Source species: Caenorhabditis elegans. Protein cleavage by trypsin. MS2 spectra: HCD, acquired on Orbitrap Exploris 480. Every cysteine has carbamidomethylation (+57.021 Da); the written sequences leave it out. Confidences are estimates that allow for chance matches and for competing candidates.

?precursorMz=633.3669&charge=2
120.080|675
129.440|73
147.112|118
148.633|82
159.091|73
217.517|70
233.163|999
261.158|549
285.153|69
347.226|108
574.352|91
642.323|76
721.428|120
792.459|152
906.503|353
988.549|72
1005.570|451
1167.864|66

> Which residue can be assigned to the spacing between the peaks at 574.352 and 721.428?
It works out to 147.076, which fits phenylalanine (F) (residue mass 147.068).

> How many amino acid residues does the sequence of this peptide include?
The peptide is 11 residues long.

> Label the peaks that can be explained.
120.080 [immonium F], 147.112 [y1], 233.163 [a2], 261.158 [b2], 285.153 [VNA internal], 347.226 [y3], 574.352 [y5], 721.428 [y6], 792.459 [y7], 906.503 [y8], 988.549 [y9-NH3], 1005.570 [y9]

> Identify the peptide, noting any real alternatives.
FIVNAFNIISK, 0.99

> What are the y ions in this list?
y1, y3, y5, y6, y7, y8 and y9.